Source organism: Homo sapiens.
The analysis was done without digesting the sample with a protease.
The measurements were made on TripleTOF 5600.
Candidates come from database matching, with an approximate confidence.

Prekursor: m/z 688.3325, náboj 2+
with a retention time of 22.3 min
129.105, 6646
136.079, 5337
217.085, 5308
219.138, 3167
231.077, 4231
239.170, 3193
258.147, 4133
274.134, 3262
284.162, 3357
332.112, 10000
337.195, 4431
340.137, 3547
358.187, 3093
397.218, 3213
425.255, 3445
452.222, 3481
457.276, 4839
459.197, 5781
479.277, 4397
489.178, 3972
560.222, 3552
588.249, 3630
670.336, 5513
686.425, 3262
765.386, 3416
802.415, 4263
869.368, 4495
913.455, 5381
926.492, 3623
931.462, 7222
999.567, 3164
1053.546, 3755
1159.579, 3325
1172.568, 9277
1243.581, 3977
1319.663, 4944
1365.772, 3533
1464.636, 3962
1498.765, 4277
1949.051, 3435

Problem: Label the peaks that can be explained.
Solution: b2 217.085 | b3 332.112 | b5 560.222 | y8-H2O 913.455 | y8 931.462 | y10 1159.579 | b10 1172.568 | b11 1243.581

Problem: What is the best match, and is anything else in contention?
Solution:
1. TDDLDEIEKIAN, almost certain

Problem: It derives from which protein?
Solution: ATP-dependent RNA helicase DDX19A (DDX19A, Q9NUU7), residues 467 to 478; number of other genes with the same peptide: 1.